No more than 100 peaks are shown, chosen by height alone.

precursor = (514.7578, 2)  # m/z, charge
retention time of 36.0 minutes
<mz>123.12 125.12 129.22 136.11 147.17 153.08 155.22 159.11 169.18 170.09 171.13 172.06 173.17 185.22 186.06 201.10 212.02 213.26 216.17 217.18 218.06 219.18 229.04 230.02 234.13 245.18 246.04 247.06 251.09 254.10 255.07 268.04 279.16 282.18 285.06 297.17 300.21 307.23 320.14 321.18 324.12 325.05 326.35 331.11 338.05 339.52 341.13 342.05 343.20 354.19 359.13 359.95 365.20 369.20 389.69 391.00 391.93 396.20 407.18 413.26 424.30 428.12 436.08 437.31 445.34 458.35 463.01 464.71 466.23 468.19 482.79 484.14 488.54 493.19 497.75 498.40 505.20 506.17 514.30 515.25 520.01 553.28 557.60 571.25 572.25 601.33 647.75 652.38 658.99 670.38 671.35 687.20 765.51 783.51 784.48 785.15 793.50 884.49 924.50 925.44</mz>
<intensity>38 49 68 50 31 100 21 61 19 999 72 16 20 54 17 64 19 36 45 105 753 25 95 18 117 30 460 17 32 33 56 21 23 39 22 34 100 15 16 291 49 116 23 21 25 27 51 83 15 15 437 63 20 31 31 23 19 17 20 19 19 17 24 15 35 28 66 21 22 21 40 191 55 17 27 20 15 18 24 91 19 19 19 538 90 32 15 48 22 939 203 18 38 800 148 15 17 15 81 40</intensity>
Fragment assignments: y6 = 670.38, y7 = 783.51, a2 = 218.06, y5 = 571.25, b2 = 246.04, b3 = 359.13, y3 = 321.18, y6 iso1 = 671.35, y4 = 484.14, y7 iso1 = 784.48, y2 = 234.13, y2-NH3 = 217.18, b2-NH3 = 229.04, y5 iso1 = 572.25, b3-NH3 = 342.05, b3 iso1 = 359.95, b3-H2O = 341.13, Y immonium = 136.11, y6-H2O = 652.38, y2-H2O = 216.17, y1 = 147.17, y4-H2O = 466.23, a3 = 331.11
Matches:
1. NMLVSYSSK (confident)
Mods: none; Formula: C44H73N11O15S; Calculated monoisotopic mass: 1027.5008 Da; Precursor mass error: +0.2 ppm; Explained intensity: 62%; Bonds covered: 7 of 8; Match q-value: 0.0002; Species: Methylorubrum extorquens; Order not shown by the fragments: N1-M2

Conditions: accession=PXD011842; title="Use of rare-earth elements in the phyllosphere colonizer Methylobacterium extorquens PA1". The origin of the sample is Methylorubrum extorquens PA1. Experimental condition: strain: PA1; material: bacterial cells. Cleaved with trypsin. The fragmentation method was HCD, and the measurements were made on Orbitrap Fusion. Fragments were measured at unit resolution, so match them within 0.5 m/z.